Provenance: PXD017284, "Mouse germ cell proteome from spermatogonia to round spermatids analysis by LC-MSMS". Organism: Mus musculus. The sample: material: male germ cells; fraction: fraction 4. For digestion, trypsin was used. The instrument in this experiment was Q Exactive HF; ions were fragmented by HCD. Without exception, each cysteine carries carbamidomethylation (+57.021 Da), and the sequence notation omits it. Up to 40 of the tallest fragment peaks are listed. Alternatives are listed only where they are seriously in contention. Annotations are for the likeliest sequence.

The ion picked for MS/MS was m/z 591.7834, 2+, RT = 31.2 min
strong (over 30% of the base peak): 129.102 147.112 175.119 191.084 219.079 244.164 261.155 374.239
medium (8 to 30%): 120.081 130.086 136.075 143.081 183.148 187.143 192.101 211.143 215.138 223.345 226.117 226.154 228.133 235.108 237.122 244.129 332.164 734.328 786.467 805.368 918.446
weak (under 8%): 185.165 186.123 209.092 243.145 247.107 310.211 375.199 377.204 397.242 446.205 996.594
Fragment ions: 175.119 -> y1 +R, 375.199 -> y3 +AE, 734.328 -> y6 +TEE, 805.368 -> y7 +A, 918.446 -> y8 +L, 247.107 -> b2-H2O, 237.122 -> a2, 136.075 -> imm Y
Best hit: YTLATEEAER
P(correct): 90%
Monoisotopic mass: 1181.5564 Da
Error: -3.5 ppm
Matched intensity: 15%
Cleavages seen: 5 of 9
Protein match: COP9 signalosome complex subunit 6 (Cops6, O88545)
Residues: 185-194
Residues whose order the peaks leave open: Y1-T2, T5-E7, A8-E9